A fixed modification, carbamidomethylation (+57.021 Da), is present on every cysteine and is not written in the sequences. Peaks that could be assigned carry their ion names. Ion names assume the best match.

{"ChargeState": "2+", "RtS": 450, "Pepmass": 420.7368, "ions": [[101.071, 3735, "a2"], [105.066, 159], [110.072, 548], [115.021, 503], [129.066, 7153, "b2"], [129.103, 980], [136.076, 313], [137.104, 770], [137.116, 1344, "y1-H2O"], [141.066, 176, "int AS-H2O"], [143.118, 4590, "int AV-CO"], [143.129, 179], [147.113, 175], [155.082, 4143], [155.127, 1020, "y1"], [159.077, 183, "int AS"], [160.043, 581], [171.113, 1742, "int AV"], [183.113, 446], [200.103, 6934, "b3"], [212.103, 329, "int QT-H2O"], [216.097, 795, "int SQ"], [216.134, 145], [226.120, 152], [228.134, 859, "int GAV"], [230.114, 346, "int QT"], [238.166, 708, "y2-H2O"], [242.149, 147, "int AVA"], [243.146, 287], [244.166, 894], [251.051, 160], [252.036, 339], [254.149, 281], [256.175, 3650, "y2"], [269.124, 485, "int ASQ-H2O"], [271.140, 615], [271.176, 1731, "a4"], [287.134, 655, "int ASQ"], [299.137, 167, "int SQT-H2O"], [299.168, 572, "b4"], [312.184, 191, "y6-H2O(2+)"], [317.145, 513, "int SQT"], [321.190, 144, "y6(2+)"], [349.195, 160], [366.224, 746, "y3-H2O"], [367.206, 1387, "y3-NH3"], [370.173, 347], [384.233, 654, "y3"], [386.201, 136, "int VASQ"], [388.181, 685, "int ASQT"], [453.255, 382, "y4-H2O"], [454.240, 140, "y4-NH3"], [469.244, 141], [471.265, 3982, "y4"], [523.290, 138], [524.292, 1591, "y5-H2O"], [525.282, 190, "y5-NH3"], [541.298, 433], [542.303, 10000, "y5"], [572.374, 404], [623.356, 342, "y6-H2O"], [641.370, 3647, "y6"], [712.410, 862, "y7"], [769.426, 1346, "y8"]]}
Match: AGAVASQTK[Label:13C(6)15N(2)]
Probability correct: 99%
Next best: -
Mods: a heavy SILAC label on K9 | Elemental formula: C28[13C]6H61N9[15N]2O13 | Calculated mass: 839.4592 Da | Intensity explained: 83% | Cleavages seen: 8 of 8 | Species: Homo sapiens | Precursor neutral mass: 839.459 Da

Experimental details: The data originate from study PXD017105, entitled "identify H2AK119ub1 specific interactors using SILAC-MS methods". Sample from Homo sapiens. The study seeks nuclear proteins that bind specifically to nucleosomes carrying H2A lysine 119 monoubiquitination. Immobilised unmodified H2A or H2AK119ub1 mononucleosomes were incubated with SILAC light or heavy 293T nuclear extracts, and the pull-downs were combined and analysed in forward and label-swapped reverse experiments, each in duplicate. The sample: strain: HEK293T; material: nuclear extract pull-down; extract: mononucleosome pull-down, in-gel digest; bait: H2AK119ub1 mononucleosome and unmodified H2A mononucleosome mixed. Protease for the digest: trypsin. Mass spectrometer Q Exactive, fragmentation HCD.